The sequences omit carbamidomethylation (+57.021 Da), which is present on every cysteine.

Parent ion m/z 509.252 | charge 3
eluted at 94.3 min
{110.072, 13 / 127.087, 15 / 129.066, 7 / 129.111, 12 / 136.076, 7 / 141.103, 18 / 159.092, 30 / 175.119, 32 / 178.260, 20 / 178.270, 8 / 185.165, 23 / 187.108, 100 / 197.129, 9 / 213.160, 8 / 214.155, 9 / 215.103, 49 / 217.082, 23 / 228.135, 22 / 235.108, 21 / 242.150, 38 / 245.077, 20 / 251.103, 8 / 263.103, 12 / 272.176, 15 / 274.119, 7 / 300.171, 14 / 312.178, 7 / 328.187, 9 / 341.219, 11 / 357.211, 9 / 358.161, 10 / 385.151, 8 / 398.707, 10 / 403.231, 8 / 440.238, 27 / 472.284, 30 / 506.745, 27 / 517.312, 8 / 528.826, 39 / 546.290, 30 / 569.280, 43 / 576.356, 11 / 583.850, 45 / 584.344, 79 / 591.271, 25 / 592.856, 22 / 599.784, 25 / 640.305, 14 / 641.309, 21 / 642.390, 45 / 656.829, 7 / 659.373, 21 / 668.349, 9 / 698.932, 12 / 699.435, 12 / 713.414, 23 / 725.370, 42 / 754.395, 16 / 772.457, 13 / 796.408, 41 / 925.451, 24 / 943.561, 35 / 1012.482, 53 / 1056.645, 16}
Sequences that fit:
#1 DVIWSEAGVEGAHR (99%)
PTMs: none; Chemical formula: C66H100N20O22; Explained intensity: 41%; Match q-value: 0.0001; From protein: Leucine--tRNA ligase (leuS, Q2K2S7); Residues: 668-681; Order not fixed by the main ion series: D1-V2, G11-A12
Annotated peaks: a2 at 187.108 | y10 at 1012.482 | b2 at 215.103 | y5 at 569.280 | y7 at 725.370 | y8 at 796.408 | y1 at 175.119 | imm(W) at 159.092 | y4 at 440.238 | y10++ at 506.745 | y11-NH3++ at 591.271 | y11++ at 599.784 | y9 at 925.451 | int. AGV at 228.135 | imm(H) at 110.072 | y8++ at 398.707 | b3 at 328.187 | y6 at 668.349 | y2 at 312.178

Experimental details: Sample origin: Rhizobium etli CFN 42. Sample conditions: strain: CFN42; material: free-living cells; setting: free-living culture; time: 6 h growth; medium: minimal medium with ammonium chloride and succinate. For digestion, trypsin was used. Acquired on LTQ with HCD.